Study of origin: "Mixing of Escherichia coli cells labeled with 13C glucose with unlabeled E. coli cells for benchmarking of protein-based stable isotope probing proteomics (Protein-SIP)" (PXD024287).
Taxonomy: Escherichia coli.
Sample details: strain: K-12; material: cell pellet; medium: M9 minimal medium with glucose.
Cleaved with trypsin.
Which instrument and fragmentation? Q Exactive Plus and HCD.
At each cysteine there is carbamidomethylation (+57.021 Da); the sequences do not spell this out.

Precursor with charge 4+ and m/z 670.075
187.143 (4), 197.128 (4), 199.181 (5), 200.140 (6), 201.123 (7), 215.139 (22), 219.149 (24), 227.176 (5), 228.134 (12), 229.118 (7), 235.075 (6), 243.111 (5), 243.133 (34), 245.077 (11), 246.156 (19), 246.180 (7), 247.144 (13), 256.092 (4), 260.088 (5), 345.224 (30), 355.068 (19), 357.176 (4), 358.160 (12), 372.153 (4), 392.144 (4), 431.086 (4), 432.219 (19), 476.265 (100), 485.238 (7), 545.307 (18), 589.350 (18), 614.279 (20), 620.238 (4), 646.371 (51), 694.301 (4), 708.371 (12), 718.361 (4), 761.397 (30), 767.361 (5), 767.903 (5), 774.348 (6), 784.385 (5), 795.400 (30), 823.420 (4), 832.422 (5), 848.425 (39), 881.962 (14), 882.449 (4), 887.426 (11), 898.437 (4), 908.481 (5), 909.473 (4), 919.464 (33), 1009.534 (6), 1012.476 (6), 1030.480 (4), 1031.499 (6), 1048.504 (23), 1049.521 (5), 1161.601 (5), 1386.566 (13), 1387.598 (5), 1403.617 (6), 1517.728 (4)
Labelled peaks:
int(IL-CO)	199.181
int(LN-CO)	200.140
a2	215.139
int(IL)	227.176
int(LN)	228.134
int(NQ)	243.111
b2	243.133
int(DE)	245.077
y2	246.156
int(SDG)	260.088
y3	345.224
b3	357.176
int(DEI)	358.160
int(ENQ)	372.153
int(FDE)	392.144
y4	476.265
b4	485.238
y5	589.350
b5	614.279
y6	646.371
y7	761.397
b7-NH3	767.361
b7	784.385
y8	848.425
b8	898.437
y9	919.464
b9	1012.476
y10	1048.504
y11	1161.601
b12-NH3	1386.566
b12	1403.617
Rank 1: IENQEGLNNFDEILEASDGIMVAR (confidence 99%)
PTMs: none; Theoretical neutral mass: 2676.2701 Da; Neutral mass: 2676.271 Da